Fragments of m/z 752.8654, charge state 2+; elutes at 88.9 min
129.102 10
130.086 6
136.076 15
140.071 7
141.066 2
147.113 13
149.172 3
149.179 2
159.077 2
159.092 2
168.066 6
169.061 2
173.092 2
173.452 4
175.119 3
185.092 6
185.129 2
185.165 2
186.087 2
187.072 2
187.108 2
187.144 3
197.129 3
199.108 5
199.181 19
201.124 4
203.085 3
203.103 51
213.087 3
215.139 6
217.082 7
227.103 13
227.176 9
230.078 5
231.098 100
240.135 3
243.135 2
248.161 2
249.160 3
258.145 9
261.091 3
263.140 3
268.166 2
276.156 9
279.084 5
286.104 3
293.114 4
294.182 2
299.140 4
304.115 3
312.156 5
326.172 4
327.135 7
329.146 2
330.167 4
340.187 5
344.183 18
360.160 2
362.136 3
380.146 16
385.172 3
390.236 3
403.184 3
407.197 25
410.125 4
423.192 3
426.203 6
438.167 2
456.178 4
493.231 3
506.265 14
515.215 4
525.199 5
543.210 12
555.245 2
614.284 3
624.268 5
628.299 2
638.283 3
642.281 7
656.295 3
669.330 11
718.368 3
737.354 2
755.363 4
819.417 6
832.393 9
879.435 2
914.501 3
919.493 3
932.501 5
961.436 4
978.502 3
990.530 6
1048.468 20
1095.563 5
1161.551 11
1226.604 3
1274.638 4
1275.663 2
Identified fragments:
y1 +K	147.113
y2 +E	276.156
y3 +M	407.197
y4 +V	506.265
y5 +Y	669.330
y6 +Y	832.393
y7 +E	961.436
y8 +S	1048.468
y9 +L	1161.551
y10 +I	1274.638
b2 +TE	231.098
b3 +I	344.183
y1-18	129.102
y1-17	130.086
y2-18	258.145
b2-18	213.087
b3-18	326.172
a2	203.103
int IL-28	199.181
int LS	201.124
int EI-28	215.139
int SE	217.082
int IL	227.176
int EI	243.135
int ME	261.091
int YV	263.140
int EY	293.114
int YY-28	299.140
int LSE-18	312.156
int YY	327.135
int LSE	330.167
int VME	360.160
int SEY-18	362.136
int SEY	380.146
int YYV	426.203
int EYY-18	438.167
int EYY	456.178
int LSEY	493.231
int SEYY	543.210
int EYYV	555.245
Imm-Y	136.076
Putative IDs:
- TEILSEYYVMEK (prob. 99%)
Molecular formula: C68H105N13O23S; Theoretical neutral mass: 1503.7167 Da; Bond coverage: 10 of 11; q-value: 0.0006; Protein: Uncharacterized protein (HMPREF0397_0878, D5RCE3); Location: 18-29; Organism: Fusobacterium nucleatum; Measured neutral mass: 1503.716 Da; Specificity: one end was not made by the enzyme; Residues the ladder does not order: T1-E2

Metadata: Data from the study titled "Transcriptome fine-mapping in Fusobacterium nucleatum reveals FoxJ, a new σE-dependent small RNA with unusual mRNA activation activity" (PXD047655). The sample is from Fusobacterium nucleatum subsp. nucleatum ATCC 23726. Sample details: strain: ATCC 23726; material: cells; genome: NZ_CP028109.1. Proteins were cut into peptides with trypsin. Tandem mass spectra were obtained on Orbitrap Fusion by means of HCD fragmentation.